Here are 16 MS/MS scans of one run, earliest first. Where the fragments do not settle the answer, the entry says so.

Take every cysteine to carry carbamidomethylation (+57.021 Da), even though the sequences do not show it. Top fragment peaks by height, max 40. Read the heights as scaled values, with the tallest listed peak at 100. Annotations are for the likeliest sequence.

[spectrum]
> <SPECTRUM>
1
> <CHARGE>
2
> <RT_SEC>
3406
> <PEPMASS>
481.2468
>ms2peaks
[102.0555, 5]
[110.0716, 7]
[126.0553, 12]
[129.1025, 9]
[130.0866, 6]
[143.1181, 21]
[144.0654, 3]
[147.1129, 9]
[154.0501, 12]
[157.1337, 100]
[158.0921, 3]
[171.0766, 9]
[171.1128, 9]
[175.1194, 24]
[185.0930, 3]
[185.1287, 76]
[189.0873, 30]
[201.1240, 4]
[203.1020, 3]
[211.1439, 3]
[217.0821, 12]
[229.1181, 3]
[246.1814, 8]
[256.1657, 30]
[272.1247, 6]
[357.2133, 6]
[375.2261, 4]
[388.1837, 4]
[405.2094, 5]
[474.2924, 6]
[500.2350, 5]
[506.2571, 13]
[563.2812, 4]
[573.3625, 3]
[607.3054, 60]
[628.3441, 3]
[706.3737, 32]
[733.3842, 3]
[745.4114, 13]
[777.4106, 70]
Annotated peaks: 147.1129 y1 +K, 246.1814 y2 +V, 375.2261 y3 +E, 474.2924 y4 +V, 573.3625 y5 +V, 745.4114 y7 +GD, 217.0821 b2 +SE, 129.1025 y1-H2O, 130.0866 y1-NH3, 357.2133 y3-H2O, 189.0873 a2, 102.0555 immonium E
Top hit: SEGDVVEVK (90%)
Further peaks fit a co-eluting peptide: ALAVTTTER (2+), giving 175.1194 y1, 185.1287 b2, 256.1657 b3, 405.2094 y3, 506.2571 y4, 607.3054 y5, 706.3737 y6, 777.4106 y7

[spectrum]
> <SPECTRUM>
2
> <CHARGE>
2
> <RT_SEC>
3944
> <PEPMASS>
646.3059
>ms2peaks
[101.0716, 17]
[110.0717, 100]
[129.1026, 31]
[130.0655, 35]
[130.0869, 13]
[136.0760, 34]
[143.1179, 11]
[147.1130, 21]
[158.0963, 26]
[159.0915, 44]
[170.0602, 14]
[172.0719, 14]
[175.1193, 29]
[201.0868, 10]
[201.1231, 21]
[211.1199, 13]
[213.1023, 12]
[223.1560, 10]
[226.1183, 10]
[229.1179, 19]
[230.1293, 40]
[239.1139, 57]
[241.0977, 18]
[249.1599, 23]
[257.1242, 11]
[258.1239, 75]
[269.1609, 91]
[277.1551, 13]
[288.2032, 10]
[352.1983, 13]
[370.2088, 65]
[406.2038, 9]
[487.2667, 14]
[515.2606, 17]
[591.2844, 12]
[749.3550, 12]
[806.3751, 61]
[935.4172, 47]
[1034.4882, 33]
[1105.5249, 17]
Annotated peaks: 175.1193 y1 +R, 406.2038 y4 +GSS, 591.2844 y6 +GQ, 749.3550 y8 +GT, 806.3751 y9 +G, 935.4172 y10 +E, 1034.4882 y11 +V, 1105.5249 y12 +A, 258.1239 b2 +WA, 230.1293 a2, 101.0716 immonium Q, 159.0915 immonium W
Top hit: WAVEGGTGQGSSR (99%)

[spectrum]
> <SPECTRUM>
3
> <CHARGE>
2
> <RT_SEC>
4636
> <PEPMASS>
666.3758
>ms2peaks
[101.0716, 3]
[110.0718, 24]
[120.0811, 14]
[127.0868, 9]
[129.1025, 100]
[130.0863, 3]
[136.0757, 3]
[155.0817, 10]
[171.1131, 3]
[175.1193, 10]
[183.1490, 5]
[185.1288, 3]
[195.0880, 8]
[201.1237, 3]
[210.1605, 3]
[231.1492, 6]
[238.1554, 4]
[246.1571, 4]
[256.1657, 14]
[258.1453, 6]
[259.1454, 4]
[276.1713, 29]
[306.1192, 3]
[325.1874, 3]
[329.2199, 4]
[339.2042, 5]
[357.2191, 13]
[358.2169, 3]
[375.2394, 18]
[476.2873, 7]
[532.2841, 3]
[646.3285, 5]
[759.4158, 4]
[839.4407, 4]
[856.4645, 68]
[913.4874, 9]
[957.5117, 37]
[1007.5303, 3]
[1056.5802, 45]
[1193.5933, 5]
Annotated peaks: 175.1193 y1 +R, 532.2841 y4 +TQQ, 646.3285 y5 +N, 759.4158 y6 +L, 856.4645 y7 +P, 957.5117 y8 +T, 1056.5802 y9 +V, 276.1713 b2 +FK, 375.2394 b3 +V, 476.2873 b4 +T, 839.4407 y7-NH3, 259.1454 b2-NH3, 358.2169 b3-NH3, 201.1237 VT internal, 325.1874 PLN internal, 329.2199 KVT internal, 101.0716 immonium Q, 120.0811 immonium F
Top hit: FKVTPLNTQQR (99%)

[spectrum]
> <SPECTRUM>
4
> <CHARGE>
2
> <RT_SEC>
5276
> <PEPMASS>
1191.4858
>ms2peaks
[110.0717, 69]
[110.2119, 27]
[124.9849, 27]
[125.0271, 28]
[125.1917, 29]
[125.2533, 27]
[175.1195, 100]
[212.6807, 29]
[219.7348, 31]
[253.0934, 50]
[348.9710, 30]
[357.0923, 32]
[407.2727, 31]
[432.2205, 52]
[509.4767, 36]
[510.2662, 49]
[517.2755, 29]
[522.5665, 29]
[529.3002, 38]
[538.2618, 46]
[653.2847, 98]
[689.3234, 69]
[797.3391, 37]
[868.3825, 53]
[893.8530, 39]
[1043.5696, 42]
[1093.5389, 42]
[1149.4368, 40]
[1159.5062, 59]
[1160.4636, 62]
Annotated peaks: 175.1195 y1 +R, 432.2205 y3 +QE, 689.3234 y5 +QE, 538.2618 b5, 653.2847 b6 +D, 797.3391 b8 +GS, 868.3825 b9 +A, 510.2662 a5, 110.0717 immonium H
Top hit: LGETHDGSATM[Oxidation]DWM[Oxidation]EQEQER (90%)

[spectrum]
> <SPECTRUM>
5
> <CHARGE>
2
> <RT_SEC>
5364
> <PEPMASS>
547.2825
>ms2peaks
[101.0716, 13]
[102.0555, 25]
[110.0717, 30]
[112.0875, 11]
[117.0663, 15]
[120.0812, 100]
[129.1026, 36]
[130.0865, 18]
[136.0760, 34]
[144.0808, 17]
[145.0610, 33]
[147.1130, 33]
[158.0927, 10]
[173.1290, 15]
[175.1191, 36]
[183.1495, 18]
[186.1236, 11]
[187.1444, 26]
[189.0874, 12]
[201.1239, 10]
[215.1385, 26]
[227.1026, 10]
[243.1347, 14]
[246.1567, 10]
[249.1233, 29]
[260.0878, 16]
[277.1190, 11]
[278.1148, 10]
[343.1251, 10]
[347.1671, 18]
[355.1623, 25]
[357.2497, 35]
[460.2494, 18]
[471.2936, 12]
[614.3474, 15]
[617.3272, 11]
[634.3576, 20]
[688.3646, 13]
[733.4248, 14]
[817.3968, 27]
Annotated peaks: 147.1130 y1 +K, 357.2497 y3 +PI, 471.2936 y4 +N, 634.3576 y5 +Y, 733.4248 y6 +V, 145.0610 b2 +SG, 260.0878 b3 +D, 129.1026 y1-H2O, 130.0865 y1-NH3, 617.3272 y5-NH3, 343.1251 b4-H2O, 117.0663 a2, 136.0760 immonium Y
Top hit: SGDTVYNPIK (99%)

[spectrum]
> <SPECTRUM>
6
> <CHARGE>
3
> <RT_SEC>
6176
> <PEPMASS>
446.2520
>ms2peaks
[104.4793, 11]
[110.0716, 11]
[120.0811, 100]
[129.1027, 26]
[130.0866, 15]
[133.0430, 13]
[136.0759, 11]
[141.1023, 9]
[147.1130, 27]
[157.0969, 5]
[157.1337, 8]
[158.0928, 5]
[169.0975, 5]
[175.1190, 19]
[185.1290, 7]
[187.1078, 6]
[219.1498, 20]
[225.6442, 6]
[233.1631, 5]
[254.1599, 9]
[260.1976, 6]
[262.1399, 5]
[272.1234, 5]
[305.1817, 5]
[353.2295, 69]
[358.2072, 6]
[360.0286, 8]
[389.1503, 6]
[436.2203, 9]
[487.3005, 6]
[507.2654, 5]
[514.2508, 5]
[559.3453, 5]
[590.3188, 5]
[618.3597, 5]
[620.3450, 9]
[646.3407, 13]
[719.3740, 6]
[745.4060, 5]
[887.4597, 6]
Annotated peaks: 147.1130 y1 +K, 260.1976 y2 +L, 559.3453 y5 +LDA, 719.3740 y6 +C, 887.4597 y8 +PA, 254.1599 b2 +RP, 353.2295 b3 +V, 225.6442 b4++ +P, 129.1027 y1-H2O, 130.0866 y1-NH3, 389.1503 CLD internal, 133.0430 immonium C(cam)
Top hit: RPVPPACLDALK (99%)

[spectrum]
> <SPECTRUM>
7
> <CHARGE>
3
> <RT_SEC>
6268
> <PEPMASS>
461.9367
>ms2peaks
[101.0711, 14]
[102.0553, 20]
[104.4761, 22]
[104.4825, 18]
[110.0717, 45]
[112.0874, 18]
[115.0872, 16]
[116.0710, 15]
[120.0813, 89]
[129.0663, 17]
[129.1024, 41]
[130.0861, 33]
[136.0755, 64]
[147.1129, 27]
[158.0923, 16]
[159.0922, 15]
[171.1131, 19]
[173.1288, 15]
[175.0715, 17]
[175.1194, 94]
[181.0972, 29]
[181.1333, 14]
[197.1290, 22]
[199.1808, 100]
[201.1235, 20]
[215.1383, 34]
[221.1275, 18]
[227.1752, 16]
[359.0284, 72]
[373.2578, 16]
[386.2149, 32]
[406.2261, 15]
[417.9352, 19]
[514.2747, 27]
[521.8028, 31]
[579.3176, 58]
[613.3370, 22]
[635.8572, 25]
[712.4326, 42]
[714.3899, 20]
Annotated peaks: 175.1194 y1 +R, 373.2578 y3 +VV, 712.4326 y6 +PLE, 521.8028 y9++ +SSR, 579.3176 y10++ +D, 635.8572 y11++ +I, 227.1752 b2 +II, 158.0923 y1-NH3, 199.1808 a2, 102.0553 immonium E, 112.0874 immonium R-NH3
Top hit: IIDSSRPLEVVR (99%)

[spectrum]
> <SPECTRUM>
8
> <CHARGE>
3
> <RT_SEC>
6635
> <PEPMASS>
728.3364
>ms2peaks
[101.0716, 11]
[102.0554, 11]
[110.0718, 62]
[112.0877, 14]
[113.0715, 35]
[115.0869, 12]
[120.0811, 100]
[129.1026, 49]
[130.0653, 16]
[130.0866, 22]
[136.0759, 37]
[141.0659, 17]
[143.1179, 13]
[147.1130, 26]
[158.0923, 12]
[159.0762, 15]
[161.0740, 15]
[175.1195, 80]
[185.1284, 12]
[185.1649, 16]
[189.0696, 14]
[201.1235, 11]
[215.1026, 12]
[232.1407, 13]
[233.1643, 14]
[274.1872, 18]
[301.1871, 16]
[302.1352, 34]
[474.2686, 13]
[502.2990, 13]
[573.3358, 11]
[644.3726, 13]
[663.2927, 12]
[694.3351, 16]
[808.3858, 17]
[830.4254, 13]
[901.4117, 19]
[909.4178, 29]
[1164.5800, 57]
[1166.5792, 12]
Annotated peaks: 147.1130 y1 +K, 694.3351 y7, 808.3858 y8 +N, 909.4178 y9 +T, 129.1026 y1-H2O, 130.0866 y1-NH3, 233.1643 a2, 110.0718 immonium H, 120.0811 immonium F
Top hit: IFHADHCFFVTNGTSTSNK (60%)

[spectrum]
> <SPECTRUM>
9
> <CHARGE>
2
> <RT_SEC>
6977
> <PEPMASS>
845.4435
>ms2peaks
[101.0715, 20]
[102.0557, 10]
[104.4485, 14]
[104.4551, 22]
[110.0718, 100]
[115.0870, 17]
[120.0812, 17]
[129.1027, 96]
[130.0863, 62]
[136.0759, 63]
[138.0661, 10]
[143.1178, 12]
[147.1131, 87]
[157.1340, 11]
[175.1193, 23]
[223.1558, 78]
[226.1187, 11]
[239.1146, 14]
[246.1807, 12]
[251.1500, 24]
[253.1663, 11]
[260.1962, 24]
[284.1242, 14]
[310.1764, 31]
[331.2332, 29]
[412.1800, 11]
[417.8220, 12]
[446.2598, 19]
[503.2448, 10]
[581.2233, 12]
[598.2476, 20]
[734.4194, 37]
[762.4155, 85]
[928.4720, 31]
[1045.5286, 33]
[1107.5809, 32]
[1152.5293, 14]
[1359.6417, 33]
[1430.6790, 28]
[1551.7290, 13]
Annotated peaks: 147.1131 y1 +K, 260.1962 y2 +L, 331.2332 y3 +A, 446.2598 y4 +D, 928.4720 y9, 762.4155 b6, 1045.5286 b9 +PAD, 1359.6417 b12 +QAD, 1430.6790 b13 +A, 129.1027 y1-H2O, 130.0863 y1-NH3, 253.1663 b2-NH3, 734.4194 a6, 284.1242 PAD internal, 412.1800 PADQ internal, 598.2476 PADQAD internal, 101.0715 immonium Q, 102.0557 immonium E, 136.0759 immonium Y
Top hit: LRESYLPADQADALK (90%)

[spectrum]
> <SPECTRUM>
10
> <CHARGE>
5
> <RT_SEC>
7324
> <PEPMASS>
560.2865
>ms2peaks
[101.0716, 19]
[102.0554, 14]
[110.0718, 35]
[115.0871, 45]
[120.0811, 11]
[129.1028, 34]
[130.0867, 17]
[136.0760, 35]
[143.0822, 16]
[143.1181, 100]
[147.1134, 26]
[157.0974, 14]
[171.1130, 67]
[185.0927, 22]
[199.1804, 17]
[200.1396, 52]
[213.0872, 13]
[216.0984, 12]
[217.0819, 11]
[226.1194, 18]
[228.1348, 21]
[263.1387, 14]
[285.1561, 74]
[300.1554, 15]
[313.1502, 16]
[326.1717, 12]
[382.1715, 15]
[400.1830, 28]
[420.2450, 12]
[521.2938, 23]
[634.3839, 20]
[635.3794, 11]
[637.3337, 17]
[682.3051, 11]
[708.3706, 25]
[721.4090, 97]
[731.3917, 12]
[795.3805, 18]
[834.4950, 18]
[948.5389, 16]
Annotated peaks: 147.1134 y1 +K, 143.0822 b2 +AA, 129.1028 y1-H2O, 130.0867 y1-NH3, 115.0871 a2, 101.0716 immonium Q, 102.0554 immonium E, 110.0718 immonium H, 136.0760 immonium Y
Top hit: AAPSGASPQSEYIQHHLVHLNNIGEK (60%)
Further peaks fit a co-eluting peptide: GLNISITTTAK (2+), giving 171.1130 b2, 285.1561 b3, 420.2450 y4, 521.2938 y5, 721.4090 y7, 834.4950 y8, 948.5389 y9

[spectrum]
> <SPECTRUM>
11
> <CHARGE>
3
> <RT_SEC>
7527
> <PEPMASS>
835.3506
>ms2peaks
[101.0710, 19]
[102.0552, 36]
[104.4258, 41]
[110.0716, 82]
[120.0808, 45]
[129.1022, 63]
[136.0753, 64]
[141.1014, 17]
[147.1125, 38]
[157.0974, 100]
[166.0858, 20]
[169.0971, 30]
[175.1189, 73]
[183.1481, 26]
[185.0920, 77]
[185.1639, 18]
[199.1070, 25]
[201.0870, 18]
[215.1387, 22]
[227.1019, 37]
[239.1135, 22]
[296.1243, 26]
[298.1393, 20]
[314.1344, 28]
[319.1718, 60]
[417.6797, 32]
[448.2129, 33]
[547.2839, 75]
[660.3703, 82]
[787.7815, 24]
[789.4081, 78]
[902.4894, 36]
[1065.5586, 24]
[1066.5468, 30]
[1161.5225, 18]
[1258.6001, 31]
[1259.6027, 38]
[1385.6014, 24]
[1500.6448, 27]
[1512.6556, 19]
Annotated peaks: 175.1189 y1 +R, 319.1718 y3 +GS, 448.2129 y4 +E, 547.2839 y5 +V, 660.3703 y6 +I, 789.4081 y7 +E, 902.4894 y8 +L, 1065.5586 y9 +Y, 1500.6448 y12 +DCC, 185.0920 b2 +SP, 314.1344 b3 +E, 296.1243 b3-H2O, 157.0974 a2, 199.1070 PE-CO internal, 227.1019 PE internal, 239.1135 HT internal, 102.0552 immonium E, 110.0716 immonium H, 136.0753 immonium Y
Top hit: SPEGEEHTHDCCYLEIVEGSR (99%)

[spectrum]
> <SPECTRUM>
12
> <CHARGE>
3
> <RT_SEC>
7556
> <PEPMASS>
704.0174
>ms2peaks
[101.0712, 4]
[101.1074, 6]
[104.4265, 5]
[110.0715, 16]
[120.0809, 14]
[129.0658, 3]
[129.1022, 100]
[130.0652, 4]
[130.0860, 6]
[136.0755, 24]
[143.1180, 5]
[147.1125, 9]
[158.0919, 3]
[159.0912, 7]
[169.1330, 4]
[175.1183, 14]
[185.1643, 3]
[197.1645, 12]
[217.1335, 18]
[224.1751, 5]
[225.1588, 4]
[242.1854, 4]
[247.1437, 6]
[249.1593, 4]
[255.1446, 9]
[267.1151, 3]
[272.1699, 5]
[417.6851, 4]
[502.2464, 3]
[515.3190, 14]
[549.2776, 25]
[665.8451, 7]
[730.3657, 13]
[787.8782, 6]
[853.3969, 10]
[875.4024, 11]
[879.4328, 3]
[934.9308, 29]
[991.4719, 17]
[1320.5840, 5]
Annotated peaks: 175.1183 y1 +R, 272.1699 y2 +P, 549.2776 y4 +NY, 875.4024 y7 +PND, 665.8451 y11++, 730.3657 y12++ +E, 787.8782 y13++ +D, 853.3969 y14++ +M, 934.9308 y15++ +Y, 991.4719 y16++ +L, 242.1854 b2 +KL, 879.4328 b7, 158.0919 y1-NH3, 255.1446 y2-NH3, 224.1751 b2-H2O, 225.1588 b2-NH3, 101.1074 a1, 136.0755 immonium Y
Top hit: KLYMDEVSLRPNDNYPR (99%)

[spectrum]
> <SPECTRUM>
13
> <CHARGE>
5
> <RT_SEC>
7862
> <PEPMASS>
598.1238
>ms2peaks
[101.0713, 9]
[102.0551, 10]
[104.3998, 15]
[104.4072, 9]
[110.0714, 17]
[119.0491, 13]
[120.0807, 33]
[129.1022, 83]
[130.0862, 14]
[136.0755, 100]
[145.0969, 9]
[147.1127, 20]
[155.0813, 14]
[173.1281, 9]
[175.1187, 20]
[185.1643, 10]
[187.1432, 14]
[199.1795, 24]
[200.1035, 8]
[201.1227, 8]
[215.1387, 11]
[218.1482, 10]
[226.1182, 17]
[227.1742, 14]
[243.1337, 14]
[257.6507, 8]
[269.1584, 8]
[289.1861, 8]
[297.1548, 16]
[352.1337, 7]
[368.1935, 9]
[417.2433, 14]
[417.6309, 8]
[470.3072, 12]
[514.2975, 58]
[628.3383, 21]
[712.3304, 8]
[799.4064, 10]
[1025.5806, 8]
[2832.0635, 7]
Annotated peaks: 147.1127 y1 +K, 218.1482 y2 +A, 289.1861 y3 +A, 145.0969 y3++, 417.2433 y5 +GA, 514.2975 y6 +P, 257.6507 y6++, 628.3383 y7 +N, 227.1742 b2 +IL, 1025.5806 b10, 129.1022 y1-H2O, 130.0862 y1-NH3, 201.1227 y2-NH3, 199.1795 a2, 155.0813 PG internal, 200.1035 GAA internal, 215.1387 LE-CO internal, 226.1182 PGA internal, 243.1337 LE internal, 297.1548 PGAA internal, 368.1935 VNPG internal, 102.0551 immonium E, 136.0755 immonium Y
Top hit: ILKGEKPGAMPSETSSKLELYVNPGAAAK (90%)

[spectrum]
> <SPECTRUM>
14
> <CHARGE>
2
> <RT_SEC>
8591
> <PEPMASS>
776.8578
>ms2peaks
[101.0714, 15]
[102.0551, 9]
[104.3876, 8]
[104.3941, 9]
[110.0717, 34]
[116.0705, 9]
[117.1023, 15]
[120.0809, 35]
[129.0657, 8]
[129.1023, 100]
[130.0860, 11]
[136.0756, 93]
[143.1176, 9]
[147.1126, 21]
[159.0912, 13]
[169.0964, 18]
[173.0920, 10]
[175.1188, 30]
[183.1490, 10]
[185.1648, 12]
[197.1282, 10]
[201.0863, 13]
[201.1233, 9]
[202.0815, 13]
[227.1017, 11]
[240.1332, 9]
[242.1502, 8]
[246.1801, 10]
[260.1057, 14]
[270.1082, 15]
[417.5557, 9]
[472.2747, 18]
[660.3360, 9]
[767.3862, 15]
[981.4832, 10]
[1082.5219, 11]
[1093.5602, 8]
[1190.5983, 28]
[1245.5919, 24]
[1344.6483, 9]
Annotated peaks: 147.1126 y1 +K, 246.1801 y2 +V, 472.2747 y4 +PE, 660.3360 y6 +GM, 260.1057 b2 +VC, 129.1023 y1-H2O, 130.0860 y1-NH3, 101.0714 immonium Q, 102.0551 immonium E, 120.0809 immonium F
Top hit: VCADTAQFGMPEVK (90%)

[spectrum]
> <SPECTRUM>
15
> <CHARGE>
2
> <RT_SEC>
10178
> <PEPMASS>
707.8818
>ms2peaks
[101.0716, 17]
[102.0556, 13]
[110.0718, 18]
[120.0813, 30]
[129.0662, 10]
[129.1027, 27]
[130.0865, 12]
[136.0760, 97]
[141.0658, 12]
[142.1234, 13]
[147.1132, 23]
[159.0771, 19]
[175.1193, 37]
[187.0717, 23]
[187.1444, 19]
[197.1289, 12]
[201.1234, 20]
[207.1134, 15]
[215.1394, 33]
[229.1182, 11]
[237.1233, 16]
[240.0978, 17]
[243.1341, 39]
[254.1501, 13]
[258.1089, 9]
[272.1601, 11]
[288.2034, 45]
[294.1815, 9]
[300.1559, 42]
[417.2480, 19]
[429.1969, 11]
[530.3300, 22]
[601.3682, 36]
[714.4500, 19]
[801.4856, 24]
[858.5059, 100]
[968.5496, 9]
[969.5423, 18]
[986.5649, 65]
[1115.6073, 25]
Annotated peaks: 175.1193 y1 +R, 288.2034 y2 +L, 417.2480 y3 +E, 530.3300 y4 +L, 601.3682 y5 +A, 714.4500 y6 +L, 801.4856 y7 +S, 858.5059 y8 +G, 986.5649 y9 +Q, 1115.6073 y10 +E, 187.0717 b2 +AD, 300.1559 b3 +L, 429.1969 b4 +E, 968.5496 y9-H2O, 969.5423 y9-NH3, 159.0771 a2, 272.1601 a3, 201.1234 SL internal, 215.1394 LE-CO internal, 229.1182 DL internal, 240.0978 EQ-H2O internal, 243.1341 LE internal, 258.1089 EQ internal, 101.0716 immonium Q, 102.0556 immonium E
Top hit: ADLEQGSLALELR (99%)

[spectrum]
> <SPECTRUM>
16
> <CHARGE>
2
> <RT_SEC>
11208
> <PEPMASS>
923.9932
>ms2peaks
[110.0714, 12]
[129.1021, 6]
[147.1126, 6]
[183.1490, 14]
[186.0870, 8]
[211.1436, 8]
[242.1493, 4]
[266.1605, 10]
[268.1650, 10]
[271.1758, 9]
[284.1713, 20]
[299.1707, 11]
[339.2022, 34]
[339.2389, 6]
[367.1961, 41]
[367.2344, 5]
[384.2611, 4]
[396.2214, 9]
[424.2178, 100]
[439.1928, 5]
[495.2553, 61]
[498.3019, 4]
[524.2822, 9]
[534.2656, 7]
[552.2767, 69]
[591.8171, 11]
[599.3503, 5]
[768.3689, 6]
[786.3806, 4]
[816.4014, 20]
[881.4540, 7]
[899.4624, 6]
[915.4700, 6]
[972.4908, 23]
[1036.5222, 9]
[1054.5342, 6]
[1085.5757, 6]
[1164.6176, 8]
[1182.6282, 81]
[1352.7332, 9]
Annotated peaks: 147.1126 y1 +K, 284.1713 y2 +H, 498.3019 y4 +TI, 599.3503 y5 +T, 816.4014 y7 +GC, 915.4700 y8 +V, 972.4908 y9 +G, 1085.5757 y10 +L, 1182.6282 y11 +P, 591.8171 y11++, 1352.7332 y13 +GL, 367.1961 b4, 424.2178 b5 +G, 495.2553 b6 +A, 552.2767 b7 +G, 129.1021 y1-H2O, 266.1605 y2-H2O, 1164.6176 y11-H2O, 534.2656 b7-H2O, 339.2022 a4, 396.2214 a5, 524.2822 a7, 183.1490 LP-CO internal, 186.0870 GAG internal, 211.1436 LP internal, 242.1493 ALG internal, 268.1650 GLP internal, 299.1707 LGAG internal, 367.2344 PLGV internal, 110.0714 immonium H
Top hit: [Gln->pyro-Glu]-QAALGAGLPLGVGCTTIHK (99%)

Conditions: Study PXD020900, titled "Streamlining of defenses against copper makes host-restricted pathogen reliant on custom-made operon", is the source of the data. In terms of species, the sample is from Bordetella bronchiseptica. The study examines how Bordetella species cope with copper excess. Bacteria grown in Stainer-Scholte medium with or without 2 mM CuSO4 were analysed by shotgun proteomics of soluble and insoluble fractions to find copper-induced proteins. The sample: material: cells; medium: Stainer-Scholte medium. Peptides were produced with trypsin as the protease. Analysis was carried out on Q Exactive.